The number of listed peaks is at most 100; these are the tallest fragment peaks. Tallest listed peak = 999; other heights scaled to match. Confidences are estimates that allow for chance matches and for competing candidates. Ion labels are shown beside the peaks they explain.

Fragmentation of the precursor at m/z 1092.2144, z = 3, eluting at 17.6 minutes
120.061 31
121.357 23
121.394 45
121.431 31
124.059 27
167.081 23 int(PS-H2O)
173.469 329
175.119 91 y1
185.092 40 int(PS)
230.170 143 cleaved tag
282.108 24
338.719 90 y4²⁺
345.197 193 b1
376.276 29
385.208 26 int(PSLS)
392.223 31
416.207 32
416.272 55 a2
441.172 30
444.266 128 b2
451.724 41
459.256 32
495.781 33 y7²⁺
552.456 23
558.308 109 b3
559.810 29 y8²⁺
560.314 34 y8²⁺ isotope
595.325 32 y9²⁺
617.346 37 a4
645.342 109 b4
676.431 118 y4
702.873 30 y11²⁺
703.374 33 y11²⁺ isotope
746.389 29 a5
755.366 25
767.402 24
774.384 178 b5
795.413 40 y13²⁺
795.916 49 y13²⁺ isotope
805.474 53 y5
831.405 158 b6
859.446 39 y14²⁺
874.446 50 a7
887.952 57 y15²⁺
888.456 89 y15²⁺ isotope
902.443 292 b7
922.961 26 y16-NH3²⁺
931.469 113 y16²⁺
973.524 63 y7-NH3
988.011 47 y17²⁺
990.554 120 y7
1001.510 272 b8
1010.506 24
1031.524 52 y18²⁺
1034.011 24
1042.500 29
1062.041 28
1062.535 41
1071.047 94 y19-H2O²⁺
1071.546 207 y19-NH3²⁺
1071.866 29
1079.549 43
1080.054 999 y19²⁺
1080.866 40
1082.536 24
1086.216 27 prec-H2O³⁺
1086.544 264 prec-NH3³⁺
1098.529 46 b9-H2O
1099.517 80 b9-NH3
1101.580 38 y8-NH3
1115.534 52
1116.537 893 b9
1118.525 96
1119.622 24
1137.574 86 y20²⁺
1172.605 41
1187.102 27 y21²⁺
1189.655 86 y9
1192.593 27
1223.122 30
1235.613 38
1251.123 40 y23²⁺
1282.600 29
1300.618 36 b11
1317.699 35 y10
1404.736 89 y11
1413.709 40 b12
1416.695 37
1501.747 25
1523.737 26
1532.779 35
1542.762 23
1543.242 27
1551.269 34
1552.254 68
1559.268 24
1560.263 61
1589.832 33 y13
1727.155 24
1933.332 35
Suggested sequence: [+229.1629]-DVNSEGAVDPSLSGQGQSQAQGQEGSK[+229.1629]R (0.99)
Formula: C127[13C]8H222N40[15N]2O52
Theoretical neutral mass: 3273.6227 Da
Intensity explained: 77%
Precursor neutral mass: 3273.621 Da
Order taken from the database: G16-Q17, G22-Q23, G25-K27

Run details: Sample source (organism): Thermochaetoides thermophila. Sample details: strain: CGMCC 3.17990; material: mycelium; medium: CCM medium; time: 3 days growth; temperature: 30, 50 and 55 °C mixed in one TMT set; fraction: 2. Cleavage enzyme: trypsin. Mass spectrometer: Q Exactive Plus. Fragmentation method: HCD.